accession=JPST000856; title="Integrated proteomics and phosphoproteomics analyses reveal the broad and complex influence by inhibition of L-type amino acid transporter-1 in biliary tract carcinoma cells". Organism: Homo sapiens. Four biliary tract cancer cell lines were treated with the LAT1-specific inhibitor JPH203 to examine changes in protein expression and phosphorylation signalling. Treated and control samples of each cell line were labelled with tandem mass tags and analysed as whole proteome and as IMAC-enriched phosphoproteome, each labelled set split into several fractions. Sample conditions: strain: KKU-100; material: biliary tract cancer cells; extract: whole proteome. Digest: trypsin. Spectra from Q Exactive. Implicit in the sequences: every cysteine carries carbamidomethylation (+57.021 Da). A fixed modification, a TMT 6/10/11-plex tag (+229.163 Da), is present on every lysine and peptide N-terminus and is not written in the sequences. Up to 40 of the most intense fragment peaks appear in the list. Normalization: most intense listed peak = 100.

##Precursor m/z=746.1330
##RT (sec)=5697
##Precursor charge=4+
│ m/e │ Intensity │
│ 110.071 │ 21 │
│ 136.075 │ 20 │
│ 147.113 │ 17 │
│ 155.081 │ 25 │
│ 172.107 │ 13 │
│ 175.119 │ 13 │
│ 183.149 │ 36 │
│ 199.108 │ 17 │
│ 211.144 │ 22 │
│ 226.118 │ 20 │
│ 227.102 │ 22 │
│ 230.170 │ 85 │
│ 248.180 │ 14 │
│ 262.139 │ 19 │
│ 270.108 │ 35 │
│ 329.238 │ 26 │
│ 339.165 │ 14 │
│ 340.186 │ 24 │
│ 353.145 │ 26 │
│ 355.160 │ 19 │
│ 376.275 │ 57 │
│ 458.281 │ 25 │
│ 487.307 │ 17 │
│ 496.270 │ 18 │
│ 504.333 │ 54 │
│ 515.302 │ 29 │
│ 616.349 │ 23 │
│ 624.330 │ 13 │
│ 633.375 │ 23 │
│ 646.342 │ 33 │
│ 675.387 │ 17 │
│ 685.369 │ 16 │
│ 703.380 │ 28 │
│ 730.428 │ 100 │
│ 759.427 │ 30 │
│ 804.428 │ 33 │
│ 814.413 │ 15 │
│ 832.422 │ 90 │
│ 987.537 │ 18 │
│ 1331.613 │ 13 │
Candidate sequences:
1. VETGSEPGDTEPLELGGPGAEPEQK 90%
Modified residues: only the fixed ones; Molecular formula: C122[13C]8H207N29[15N]2O48; Calculated mass: 2980.4919 Da; Error: +3.7 ppm; Matched intensity: 76%; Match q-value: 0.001; Protein: Hypoxia up-regulated protein 1 (HYOU1, Q9Y4L1); Protein positions: 960-984; Observed mass: 2980.503 Da
What each peak is: 155.08 = int. PG | 183.15 = int. PL-CO | 199.11 = int. EP-CO | 211.14 = int. PL | 226.12 = int. PGA | 227.10 = int. EP | 230.17 = tag ion | 270.11 = int. PGD | 329.24 = b1 | 340.19 = int. EPL | 355.16 = int. PEQ | 376.28 = y1 | 458.28 = b2 | 487.31 = y2-NH3 | 504.33 = y2 | 616.35 = b4 | 633.38 = y3 | 675.39 = a5 | 685.37 = b5-H2O | 703.38 = b5 | 730.43 = y4 | 804.43 = a6 | 814.41 = b6-H2O | 832.42 = b6 | 987.54 = y7 | 1331.61 = b11